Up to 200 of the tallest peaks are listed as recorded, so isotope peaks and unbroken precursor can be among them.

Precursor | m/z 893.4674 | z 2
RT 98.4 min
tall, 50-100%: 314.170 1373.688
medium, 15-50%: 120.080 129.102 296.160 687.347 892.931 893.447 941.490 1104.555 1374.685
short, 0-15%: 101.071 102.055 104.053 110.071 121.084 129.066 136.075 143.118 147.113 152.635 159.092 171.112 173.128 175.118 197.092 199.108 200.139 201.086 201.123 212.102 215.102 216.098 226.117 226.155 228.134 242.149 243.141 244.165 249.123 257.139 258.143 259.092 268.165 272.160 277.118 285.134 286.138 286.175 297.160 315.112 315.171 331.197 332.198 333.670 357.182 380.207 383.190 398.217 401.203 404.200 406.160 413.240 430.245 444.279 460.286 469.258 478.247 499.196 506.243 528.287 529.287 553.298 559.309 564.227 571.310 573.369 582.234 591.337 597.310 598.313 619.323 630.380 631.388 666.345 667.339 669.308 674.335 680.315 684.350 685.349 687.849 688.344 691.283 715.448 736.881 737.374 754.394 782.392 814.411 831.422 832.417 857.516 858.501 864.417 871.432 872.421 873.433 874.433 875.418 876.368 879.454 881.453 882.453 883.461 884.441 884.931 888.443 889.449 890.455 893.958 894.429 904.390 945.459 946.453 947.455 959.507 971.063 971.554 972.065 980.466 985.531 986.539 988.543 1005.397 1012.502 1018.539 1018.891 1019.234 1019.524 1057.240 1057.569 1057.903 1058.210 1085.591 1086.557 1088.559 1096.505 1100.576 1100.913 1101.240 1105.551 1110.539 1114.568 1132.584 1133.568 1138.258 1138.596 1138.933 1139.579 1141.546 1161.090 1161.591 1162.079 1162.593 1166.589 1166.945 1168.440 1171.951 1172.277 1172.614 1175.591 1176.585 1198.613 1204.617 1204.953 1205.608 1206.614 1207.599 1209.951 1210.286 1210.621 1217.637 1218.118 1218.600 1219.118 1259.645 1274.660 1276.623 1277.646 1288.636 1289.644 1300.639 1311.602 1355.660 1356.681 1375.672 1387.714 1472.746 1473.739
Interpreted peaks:
mz,ion
175.118,y1+
460.286,y4+
573.369,y5+
715.448,y7+
959.507,y9+
1088.559,y10+
1175.591,y11+
1276.623,y12+
1373.688,y13+
687.347,y13++
1472.746,y14+
736.881,y14++
215.102,b2+
314.170,b3+
413.240,b4+
941.490,y9-H2O+
1355.660,y13-H2O+
1356.681,y13-NH3+
197.092,b2-H2O+
296.160,b3-H2O+
286.175,a3+
884.441,precursor-H2O++
272.160,internal ALS
286.138,internal PTS
102.055,E immonium
297.160,b3-H2O+ isotope
315.171,b3+ isotope
687.849,y13++ isotope
688.344,y13++ 2nd isotope
1176.585,y11+ isotope
1374.685,y13+ isotope
1473.739,y14+ isotope
Candidates:
  [Acetyl]-ATVVPTSEEDAALSVVR - 99%
Chemical formula: C76H128N20O29; Calculated mass: 1784.9156 Da; Precursor error: +2.6 ppm; Bonds covered: 11 of 16; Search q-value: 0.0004; Order not shown by the fragments: A1-T2, E9-D10, S14-V16

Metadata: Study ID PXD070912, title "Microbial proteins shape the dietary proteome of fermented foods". Conditions of this sample: material: tempeh; extract: SDS lysate, S-Trap tryptic peptides. For digestion, trypsin was used. Instrument: Orbitrap Exploris 480 (fragmentation by HCD).